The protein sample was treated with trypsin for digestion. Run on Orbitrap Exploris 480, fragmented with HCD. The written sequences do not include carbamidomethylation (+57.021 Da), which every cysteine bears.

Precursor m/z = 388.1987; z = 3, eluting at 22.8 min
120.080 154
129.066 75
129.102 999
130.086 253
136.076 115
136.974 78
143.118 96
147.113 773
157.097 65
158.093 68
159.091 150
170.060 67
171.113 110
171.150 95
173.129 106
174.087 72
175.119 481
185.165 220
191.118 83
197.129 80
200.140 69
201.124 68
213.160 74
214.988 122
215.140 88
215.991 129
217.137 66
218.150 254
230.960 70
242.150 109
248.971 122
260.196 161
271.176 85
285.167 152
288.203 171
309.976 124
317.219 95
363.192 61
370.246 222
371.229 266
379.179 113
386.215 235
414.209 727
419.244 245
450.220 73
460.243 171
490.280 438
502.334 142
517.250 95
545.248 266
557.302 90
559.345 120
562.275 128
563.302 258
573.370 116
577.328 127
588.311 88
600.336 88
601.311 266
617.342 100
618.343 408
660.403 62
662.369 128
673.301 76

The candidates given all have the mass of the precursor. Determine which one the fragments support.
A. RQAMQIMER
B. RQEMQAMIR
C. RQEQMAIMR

Best fit: B
Ion matches (b and y): 2 for A, 8 for B and 6 for C.

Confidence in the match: confident, 99%
Peak annotations:
m/z 175.12: y1 +R
m/z 288.20: y2 +I
m/z 419.24: y3 +M
m/z 490.28: y4 +A
m/z 618.34: y5 +Q
m/z 285.17: b2 +RQ
m/z 414.21: b3 +E
m/z 545.25: b4 +M
m/z 158.09: y1-17
m/z 271.18: y2-17
m/z 601.31: y5-17
m/z 386.22: a3